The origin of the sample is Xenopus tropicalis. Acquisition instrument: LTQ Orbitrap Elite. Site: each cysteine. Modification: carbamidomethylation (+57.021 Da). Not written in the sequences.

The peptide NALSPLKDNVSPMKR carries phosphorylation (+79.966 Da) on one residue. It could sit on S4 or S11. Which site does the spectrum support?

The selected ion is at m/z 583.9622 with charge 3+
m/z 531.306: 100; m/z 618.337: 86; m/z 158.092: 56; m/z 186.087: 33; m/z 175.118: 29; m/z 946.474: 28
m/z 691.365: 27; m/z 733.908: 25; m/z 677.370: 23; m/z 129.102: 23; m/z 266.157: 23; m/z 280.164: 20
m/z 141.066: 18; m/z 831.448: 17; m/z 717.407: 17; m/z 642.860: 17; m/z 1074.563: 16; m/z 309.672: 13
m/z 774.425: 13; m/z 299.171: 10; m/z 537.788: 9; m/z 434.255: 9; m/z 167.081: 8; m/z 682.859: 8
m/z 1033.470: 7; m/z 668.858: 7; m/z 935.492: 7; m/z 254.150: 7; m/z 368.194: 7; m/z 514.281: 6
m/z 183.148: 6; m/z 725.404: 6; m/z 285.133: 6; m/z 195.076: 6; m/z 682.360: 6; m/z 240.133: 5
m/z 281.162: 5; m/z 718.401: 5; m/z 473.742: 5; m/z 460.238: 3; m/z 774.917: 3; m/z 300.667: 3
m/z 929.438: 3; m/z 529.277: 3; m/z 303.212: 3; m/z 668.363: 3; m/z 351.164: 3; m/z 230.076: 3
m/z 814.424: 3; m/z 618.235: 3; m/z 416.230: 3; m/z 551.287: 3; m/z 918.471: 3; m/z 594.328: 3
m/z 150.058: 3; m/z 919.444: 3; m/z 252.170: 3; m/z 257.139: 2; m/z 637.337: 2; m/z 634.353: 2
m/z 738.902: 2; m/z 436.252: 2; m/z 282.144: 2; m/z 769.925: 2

Site: S4. Peptide: NALS(+79.97)PLKDNVSPMKR. When tested against y5 at 618.337, y7 at 831.448 and y8 at 946.474, the placement at S4 holds and the placement at S11 does not.

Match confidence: almost certain
Assignments: 175.118 = y1, 303.212 = y2, 434.255 = y3, 531.306 = y4, 266.157 = y4^2+, 618.337 = y5, 309.672 = y5^2+, 717.407 = y6, 831.448 = y7, 416.230 = y7^2+, 946.474 = y8, 473.742 = y8^2+, 1074.563 = y9, 537.788 = y9^2+, 594.328 = y10^2+, 642.860 = y11^2+, 186.087 = b2, 299.171 = b3, 1033.470 = b9, 514.281 = y4-NH3, 300.667 = y5-H2O^2+, 814.424 = y7-NH3, 529.277 = y9-NH3^2+, 677.370 = y12-H3PO4^2+, 733.908 = y13-H3PO4^2+, 281.162 = b3-H2O, 282.144 = b3-NH3, 368.194 = b4-H3PO4, 935.492 = b9-H3PO4, 158.092 = a2, 230.076 = internal-DN, 718.401 = y6 13C